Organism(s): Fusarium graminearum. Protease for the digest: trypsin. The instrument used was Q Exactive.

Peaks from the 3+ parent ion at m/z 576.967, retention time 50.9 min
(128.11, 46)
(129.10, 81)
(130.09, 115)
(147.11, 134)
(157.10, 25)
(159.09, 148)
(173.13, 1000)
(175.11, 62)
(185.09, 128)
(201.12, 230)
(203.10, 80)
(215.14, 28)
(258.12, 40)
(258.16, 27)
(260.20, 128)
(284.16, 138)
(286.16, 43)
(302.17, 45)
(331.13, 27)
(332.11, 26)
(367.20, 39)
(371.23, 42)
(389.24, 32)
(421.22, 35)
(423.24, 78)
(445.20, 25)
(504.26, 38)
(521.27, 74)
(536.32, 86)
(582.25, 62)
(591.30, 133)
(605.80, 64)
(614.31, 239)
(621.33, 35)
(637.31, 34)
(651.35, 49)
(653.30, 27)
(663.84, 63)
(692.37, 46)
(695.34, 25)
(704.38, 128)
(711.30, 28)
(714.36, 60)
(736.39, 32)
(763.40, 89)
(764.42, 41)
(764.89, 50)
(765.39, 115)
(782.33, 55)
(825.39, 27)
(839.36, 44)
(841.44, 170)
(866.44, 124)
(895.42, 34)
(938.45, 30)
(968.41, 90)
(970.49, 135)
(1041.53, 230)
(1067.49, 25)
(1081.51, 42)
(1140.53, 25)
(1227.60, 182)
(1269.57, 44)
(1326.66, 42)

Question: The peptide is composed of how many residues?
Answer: 15 residues long.

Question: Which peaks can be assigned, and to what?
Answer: 147.11: y1, 260.20: y2, 389.24: y3, 591.30: y5, 704.38: y6, 841.44: y7, 421.22: y7^2+, 970.49: y8, 1041.53: y9, 521.27: y9^2+, 1227.60: y10, 614.31: y10^2+, 1326.66: y11, 663.84: y11^2+, 714.36: y12^2+, 764.89: y13^2+, 201.12: b2, 302.17: b3, 129.10: y1-H2O, 130.09: y1-NH3, 371.23: y3-H2O, 605.80: y10-NH3^2+, 284.16: b3-H2O, 173.13: a2, 175.11: int(TT-CO), 185.09: int(TT-H2O), 203.10: int(TT), 215.14: int(LT), 258.12: int(WA), 258.16: int(VW-CO), 286.16: int(VW), 332.11: int(SDE), 445.20: int(LSDE), 159.09: imm(W)

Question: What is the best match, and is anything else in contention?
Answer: SLTTVWAEHLSDEIK
Chance of being right: 0.99

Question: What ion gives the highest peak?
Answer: m/z 173.13 = a2; the first 2 residues (SL), charge 1+, minus CO.